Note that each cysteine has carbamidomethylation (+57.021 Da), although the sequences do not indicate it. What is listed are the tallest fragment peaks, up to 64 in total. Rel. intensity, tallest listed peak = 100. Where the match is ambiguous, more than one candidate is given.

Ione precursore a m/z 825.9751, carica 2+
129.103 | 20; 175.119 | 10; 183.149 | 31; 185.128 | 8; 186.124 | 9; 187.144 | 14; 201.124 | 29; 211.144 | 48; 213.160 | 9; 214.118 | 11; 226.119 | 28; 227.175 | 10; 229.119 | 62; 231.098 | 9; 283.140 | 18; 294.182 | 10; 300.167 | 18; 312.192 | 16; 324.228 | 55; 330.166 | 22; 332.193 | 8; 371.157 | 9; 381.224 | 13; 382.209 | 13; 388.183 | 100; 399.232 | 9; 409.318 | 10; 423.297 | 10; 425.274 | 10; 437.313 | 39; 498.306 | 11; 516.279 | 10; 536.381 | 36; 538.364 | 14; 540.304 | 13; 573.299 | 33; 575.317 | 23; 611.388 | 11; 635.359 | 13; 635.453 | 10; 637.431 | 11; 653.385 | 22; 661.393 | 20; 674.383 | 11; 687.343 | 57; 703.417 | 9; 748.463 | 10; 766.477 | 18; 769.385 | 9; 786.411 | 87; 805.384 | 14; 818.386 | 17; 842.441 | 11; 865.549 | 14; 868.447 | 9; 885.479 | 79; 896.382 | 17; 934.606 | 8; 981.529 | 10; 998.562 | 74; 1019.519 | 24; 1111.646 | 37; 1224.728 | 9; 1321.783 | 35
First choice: VETPLLLVVNGKPQGS
Confidence in the match: confident
Modifications: none | Molecular formula: C74H127N19O23 | Calculated monoisotopic mass: 1649.9352 Da | Taxon: Homo sapiens | Observed mass: 1649.936 Da | Order not shown by the fragments: V1-E2, P13-S16
Ion assignments:
- y4+, 388.18
- y8+, 786.41
- y9+, 885.48
- y10+, 998.56
- b2+, 229.12
- y7+, 687.34
- internal PLL, 324.23
- internal PL, 211.14
- internal PLLL, 437.31
- y11+, 1111.65
- internal PLLLV, 536.38
- y13+, 1321.78
- y6+, 573.30
- internal PL-CO, 183.15
- a2+, 201.12
- internal PQ, 226.12
- b3+, 330.17
- b6+, 653.39
- y13++, 661.39
- internal NGK, 300.17
- b7+, 766.48
- internal PQG, 283.14
- internal TPL, 312.19
- b5+, 540.30
- internal VN, 214.12
- internal TPL-H2O, 294.18
- b7-H2O+, 748.46
- internal PLLLVV, 635.45
- internal TPLL, 425.27
- y10-NH3+, 981.53
- y5+, 516.28
- internal LL, 227.18
- y12+, 1224.73
- y4-NH3+, 371.16
- internal VNGK, 399.23
- y9-NH3+, 868.45
- internal GK, 186.12
- internal LV, 213.16
- internal ET, 231.10
- y8-NH3+, 769.39

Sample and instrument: Sample origin: Homo sapiens. The fragmentation method was HCD.